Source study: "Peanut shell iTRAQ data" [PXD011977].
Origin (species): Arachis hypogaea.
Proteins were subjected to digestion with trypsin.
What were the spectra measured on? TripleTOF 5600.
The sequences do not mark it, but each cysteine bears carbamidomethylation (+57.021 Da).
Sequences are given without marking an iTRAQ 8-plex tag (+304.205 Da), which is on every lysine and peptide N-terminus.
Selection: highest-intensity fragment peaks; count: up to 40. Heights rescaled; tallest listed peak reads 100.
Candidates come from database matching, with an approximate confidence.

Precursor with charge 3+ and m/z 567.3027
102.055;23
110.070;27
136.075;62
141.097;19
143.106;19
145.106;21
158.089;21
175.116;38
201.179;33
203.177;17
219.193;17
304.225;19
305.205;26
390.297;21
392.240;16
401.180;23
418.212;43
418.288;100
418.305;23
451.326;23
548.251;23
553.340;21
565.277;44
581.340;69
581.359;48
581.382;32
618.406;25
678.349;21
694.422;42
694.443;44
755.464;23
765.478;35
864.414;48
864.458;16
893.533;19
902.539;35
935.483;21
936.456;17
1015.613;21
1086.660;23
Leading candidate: IYLAAGELFGGER 99%
Mods: only the fixed ones; Molecular formula: C71[13C]7H122N19[15N]O22; Error: -22.6 ppm; Share of listed intensity explained: 52%; Backbone bonds with an ion: 10 of 12; Protein match: O-fucosyltransferase family protein (Ahy_B09g100193, A0A444XX27); Stretches of unproven order: G10-E12
Labelled peaks: {"175.116": "y1 +R", "418.212": "y4 +GGE", "565.277": "y5 +F", "678.349": "y6 +L", "864.414": "y8 +GE", "935.483": "y9 +A", "418.288": "b1 +I", "581.359": "b2 +Y", "694.443": "b3 +L", "765.478": "b4 +A", "893.533": "b6 +AG", "158.089": "y1-17", "401.180": "y4-17", "548.251": "y5-17", "390.297": "a1", "102.055": "imm. E", "136.075": "imm. Y"}